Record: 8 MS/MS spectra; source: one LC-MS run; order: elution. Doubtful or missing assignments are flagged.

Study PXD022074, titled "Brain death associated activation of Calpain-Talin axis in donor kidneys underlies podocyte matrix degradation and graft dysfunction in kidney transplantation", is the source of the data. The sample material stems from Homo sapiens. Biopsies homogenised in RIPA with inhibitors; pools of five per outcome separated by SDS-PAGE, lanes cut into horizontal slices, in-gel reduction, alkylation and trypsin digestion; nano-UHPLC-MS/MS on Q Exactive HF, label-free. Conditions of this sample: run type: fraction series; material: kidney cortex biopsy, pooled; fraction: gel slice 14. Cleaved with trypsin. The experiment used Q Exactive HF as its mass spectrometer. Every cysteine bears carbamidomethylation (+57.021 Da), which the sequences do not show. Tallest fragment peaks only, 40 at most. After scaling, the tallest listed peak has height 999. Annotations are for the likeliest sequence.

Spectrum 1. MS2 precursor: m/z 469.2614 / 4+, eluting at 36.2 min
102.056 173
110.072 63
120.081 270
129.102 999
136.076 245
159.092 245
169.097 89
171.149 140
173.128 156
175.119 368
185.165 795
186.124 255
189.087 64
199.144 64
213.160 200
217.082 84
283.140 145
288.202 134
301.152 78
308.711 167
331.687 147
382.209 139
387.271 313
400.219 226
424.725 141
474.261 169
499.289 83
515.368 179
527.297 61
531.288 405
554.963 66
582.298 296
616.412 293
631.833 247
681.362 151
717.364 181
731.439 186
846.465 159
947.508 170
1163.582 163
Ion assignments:
175.119 → y1
288.202 → y2
387.271 → y3
515.368 → y4
616.412 → y5
308.711 → y5^2
731.439 → y6
846.465 → y7
947.508 → y8
474.261 → y8^2
1163.582 → y10
582.298 → y10^2
631.833 → y11^2
681.362 → y12^2
213.160 → b2
185.165 → a2
171.149 → internal VV-CO
186.124 → internal GK
189.087 → internal SE-CO
199.144 → internal VV
217.082 → internal SE
301.152 → internal DGK
400.219 → internal VDGK
102.056 → imm E
Likeliest peptide: IVDGKVVSETN[+0.9840]DTKVLR [99%]
Monoisotopic mass: 1873.0157 Da; Bond coverage: 12 of 16; Order not shown by the fragments: I1-V2, D3-K5, S8-E9

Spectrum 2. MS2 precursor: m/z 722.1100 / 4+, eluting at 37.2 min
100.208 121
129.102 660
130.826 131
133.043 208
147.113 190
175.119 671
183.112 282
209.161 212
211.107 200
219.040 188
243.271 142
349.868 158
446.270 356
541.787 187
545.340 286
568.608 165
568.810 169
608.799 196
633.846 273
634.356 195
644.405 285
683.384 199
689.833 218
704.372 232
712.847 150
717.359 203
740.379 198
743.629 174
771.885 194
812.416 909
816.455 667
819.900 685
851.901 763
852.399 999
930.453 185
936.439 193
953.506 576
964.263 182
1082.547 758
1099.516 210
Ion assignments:
175.119 → y1
446.270 → y4
545.340 → y5
644.405 → y6
816.455 → y8
953.506 → y9
633.846 → y12^2
771.885 → y14^2
851.901 → y15^2
683.384 → b6
812.416 → b7
1082.547 → b10
541.787 → b10^2
819.900 → y15-CH4SO^2
717.359 → p-NH3^4
133.043 → imm C(cam)
852.399 → y15^2+i
Likeliest peptide: AQDRIVEVNGVCM[+15.9949]EGKQHGDVVSAIR isolated at M+2 [80%]; AQDRIVEVN[+0.9840]GVCM[+15.9949]EGKQHGDVVSAIR isolated at M+1 [10%]

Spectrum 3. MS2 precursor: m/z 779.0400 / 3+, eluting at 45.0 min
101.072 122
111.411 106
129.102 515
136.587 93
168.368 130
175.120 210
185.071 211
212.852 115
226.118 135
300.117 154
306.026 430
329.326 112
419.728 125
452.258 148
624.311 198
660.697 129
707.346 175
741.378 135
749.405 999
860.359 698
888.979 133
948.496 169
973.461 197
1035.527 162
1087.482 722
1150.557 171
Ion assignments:
175.120 → y1
749.405 → y5
948.496 → y7
1035.527 → y8
1150.557 → y9
624.311 → y10^2
860.359 → b7
1087.482 → b9
226.118 → internal QP
300.117 → internal PDS
101.072 → imm Q
Likeliest peptide: DCDRAIEINPDSAQPYKWR isolated at M+1 [90%]
Monoisotopic mass: 2333.0859 Da; Bond coverage: 7 of 18; Order not shown by the fragments: D1-E7, I8-N9, A13-Q14, P15-W18

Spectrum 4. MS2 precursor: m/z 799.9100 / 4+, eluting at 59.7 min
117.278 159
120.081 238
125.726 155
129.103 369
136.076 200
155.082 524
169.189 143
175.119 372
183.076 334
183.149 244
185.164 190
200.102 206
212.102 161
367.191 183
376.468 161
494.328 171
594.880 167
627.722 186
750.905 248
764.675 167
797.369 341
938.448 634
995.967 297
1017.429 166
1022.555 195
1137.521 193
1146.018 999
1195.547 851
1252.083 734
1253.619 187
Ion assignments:
175.119 → y1
938.448 → y15^2
995.967 → y16^2
1146.018 → y19^2
1195.547 → y20^2
797.369 → y20^3
1252.083 → y21^2
200.102 → b2
1137.521 → y19-NH3^2
183.076 → b2-NH3
155.082 → internal GP
136.076 → imm Y
Likeliest peptide: AQGPILLIVGQDDHNWRSELYAQTVSER isolated at M+1 [90%]
Monoisotopic mass: 3194.6109 Da; Bond coverage: 7 of 27; Order not shown by the fragments: A1-Q2, G3-L7, G10-D12, H14-E27

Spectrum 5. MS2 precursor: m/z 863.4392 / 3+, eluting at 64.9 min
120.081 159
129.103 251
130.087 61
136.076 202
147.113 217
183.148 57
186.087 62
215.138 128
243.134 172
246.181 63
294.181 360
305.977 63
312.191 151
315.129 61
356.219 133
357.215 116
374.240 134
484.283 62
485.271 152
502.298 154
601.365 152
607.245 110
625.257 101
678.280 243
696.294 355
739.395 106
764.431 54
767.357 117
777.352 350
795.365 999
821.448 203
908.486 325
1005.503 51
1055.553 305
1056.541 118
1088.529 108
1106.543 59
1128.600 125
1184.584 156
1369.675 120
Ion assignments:
147.113 → y1
246.181 → y2
374.240 → y3
502.298 → y4
601.365 → y5
764.431 → y6
821.448 → y7
908.486 → y8
1055.553 → y9
1184.584 → y10
1369.675 → y12
625.257 → b5
696.294 → b6
795.365 → b7
1005.503 → b9
1106.543 → b10
129.103 → y1-H2O
130.087 → y1-NH3
357.215 → y3-NH3
485.271 → y4-NH3
607.245 → b5-H2O
678.280 → b6-H2O
777.352 → b7-H2O
1088.529 → b10-H2O
186.087 → internal GQ
215.138 → internal LT
294.181 → internal PLT-H2O
312.191 → internal PLT
315.129 → internal QDA
120.081 → imm F
136.076 → imm Y
Likeliest peptide: [+42.0106]-THTQDAVPLTLGQEFSGYVQQVK [90%]
Monoisotopic mass: 2587.2918 Da; Bond coverage: 16 of 22; Order not shown by the fragments: T1-D5, P8-L9, G12-Q13

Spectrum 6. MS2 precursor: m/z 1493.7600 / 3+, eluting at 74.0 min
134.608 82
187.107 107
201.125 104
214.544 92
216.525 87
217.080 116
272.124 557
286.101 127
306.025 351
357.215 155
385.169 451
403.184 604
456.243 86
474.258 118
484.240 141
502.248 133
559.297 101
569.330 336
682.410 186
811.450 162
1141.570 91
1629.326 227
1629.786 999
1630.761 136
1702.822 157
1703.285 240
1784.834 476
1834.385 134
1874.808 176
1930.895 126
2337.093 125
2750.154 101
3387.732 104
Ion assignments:
1629.786 → y29^2
1784.834 → y31^2
1834.385 → y32^2
272.124 → b3
569.330 → b6
682.410 → b7
811.450 → b8
187.107 → a2
217.080 → internal TD
Likeliest peptide: DVGILALEVYFPAQYVDQTDLEKYN[+0.9840]NVEAGKYTVGLGQTR isolated at M+1 [20%]; DVGILALEVYFPAQYVDQTDLEKYNN[+0.9840]VEAGKYTVGLGQTR isolated at M+1 [20%]; DVGILALEVYFPAQYVDQTDLEKYNNVEAGKYTVGLGQ[+0.9840]TR isolated at M+1 [5%]; DVGILALEVYFPAQYVDQ[+0.9840]TDLEKYNNVEAGKYTVGLGQTR isolated at M+1 [5%]

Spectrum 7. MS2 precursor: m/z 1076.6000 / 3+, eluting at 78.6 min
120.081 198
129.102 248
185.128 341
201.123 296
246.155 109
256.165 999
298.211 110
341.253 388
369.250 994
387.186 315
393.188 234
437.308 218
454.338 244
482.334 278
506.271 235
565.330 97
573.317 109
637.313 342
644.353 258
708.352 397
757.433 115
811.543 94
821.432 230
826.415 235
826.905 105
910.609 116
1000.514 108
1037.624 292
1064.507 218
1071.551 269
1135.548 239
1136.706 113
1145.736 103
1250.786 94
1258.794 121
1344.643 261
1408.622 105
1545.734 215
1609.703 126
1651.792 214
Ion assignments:
246.155 → y2
393.188 → y3
506.271 → y4
637.313 → y5
708.352 → y6
821.432 → y7
1064.507 → y9
1135.548 → y10
1609.703 → y15
185.128 → b2
256.165 → b3
369.250 → b4
482.334 → b5
1145.736 → b11
1258.794 → b12
573.317 → y5-CH4SO
644.353 → y6-CH4SO
757.433 → y7-CH4SO
1000.514 → y9-CH4SO
1071.551 → y10-CH4SO
1344.643 → y13-CH4SO
1545.734 → y15-CH4SO
341.253 → a4
454.338 → a5
298.211 → internal ALL
565.330 → internal PEPLK
120.081 → imm F
Likeliest peptide: LAALLPEPLKVIFLVNSGSEANELAMLM[+15.9949]AR isolated at M+1 [95%]
Monoisotopic mass: 3225.7505 Da; Bond coverage: 15 of 29; Order not shown by the fragments: L1-A2, P6-V11, F13-V15, N16-E20, N22-E23, A29-R30

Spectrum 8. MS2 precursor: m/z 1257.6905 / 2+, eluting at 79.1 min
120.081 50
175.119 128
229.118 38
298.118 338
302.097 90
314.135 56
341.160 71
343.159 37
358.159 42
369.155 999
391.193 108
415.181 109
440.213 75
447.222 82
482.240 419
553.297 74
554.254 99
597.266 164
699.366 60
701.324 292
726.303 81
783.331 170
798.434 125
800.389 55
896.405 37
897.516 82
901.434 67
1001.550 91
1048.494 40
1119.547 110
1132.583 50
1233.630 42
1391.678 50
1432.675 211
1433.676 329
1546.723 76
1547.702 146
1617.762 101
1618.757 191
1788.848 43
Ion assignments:
1001.550 → y9
1132.583 → y10
1233.630 → y11
699.366 → b6
798.434 → b7
897.516 → b8
440.213 → b4-H2O
553.297 → b5-H2O
Likeliest peptide: [+42.0106]-LNTSIQVVLLSATMPTDVLEVTK [35%]